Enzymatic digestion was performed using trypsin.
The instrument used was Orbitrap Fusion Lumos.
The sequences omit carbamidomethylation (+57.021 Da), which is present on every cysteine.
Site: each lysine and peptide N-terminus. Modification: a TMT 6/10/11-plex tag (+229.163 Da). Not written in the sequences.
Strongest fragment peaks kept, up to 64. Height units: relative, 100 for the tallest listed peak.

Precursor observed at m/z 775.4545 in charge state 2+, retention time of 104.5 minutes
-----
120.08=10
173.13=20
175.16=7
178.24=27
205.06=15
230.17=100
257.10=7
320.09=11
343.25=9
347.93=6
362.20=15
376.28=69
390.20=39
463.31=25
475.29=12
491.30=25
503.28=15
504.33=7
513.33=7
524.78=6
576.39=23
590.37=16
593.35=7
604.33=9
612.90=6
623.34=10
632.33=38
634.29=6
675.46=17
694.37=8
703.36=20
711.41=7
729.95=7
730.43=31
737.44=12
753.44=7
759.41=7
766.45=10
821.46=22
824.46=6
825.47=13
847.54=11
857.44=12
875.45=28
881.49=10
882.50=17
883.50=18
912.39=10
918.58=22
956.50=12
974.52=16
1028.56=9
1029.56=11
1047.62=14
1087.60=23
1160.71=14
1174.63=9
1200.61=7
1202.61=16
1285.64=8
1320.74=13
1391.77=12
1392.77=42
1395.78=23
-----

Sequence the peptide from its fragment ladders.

Precursor m/z = 775.4545, charge = 2+, neutral mass = 1548.894 Da.

Reading the y ions from the C-terminus, with water plus a proton (19.018) as the start:
y1 376.28: +357.26 = K(+229.16)
y2 463.31: +87.03 = S
y3 576.39: +113.08 = L/I
y4 675.46: +99.07 = V
y6 847.54: +172.08 = a gap that may be A + T (this step gives no order)
y7 918.58: +71.04 = A
y8 1047.62: +129.04 = E
y9 1160.71: +113.09 = L/I
Last y -> MH+ (whole peptide): 389.19 = C(+57.02) with the terminal +229.16

We read the b series from the N-terminus, starting from a proton (1.007):
b1 390.20: +389.19 = C(+57.02) with the terminal +229.16
b2 503.28: +113.08 = L/I
b3 632.33: +129.05 = E
b4 703.36: +71.03 = A
b6 875.45: +172.09 = a gap that may be A + T (this step gives no order)
b7 974.52: +99.07 = V
b8 1087.60: +113.08 = L/I
b9 1174.63: +87.03 = S
Mass difference, last b ion to MH+ minus H2O: 357.26 = K(+229.16)

These steps get as far as CLEA<gap 172.09>VLSK, leaving the gaps open. I and L are not distinguished.

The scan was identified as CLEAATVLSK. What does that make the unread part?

AT weighs 172.085, for the gap of 172.09.
Its calculated mass is 1548.895 Da, and the precursor gives 1548.894.

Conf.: 0.99
Ion assignments: 230.17: tag ion; 362.20: a1; 376.28: y1; 390.20: b1; 463.31: y2; 475.29: a2; 503.28: b2; 576.39: y3; 604.33: a3; 632.33: b3; 675.46: y4; 703.36: b4; 766.45: parent-H2O++; 847.54: y6; 857.44: b6-H2O; 875.45: b6; 918.58: y7; 956.50: b7-H2O; 974.52: b7; 1047.62: y8; 1087.60: b8; 1160.71: y9; 1174.63: b9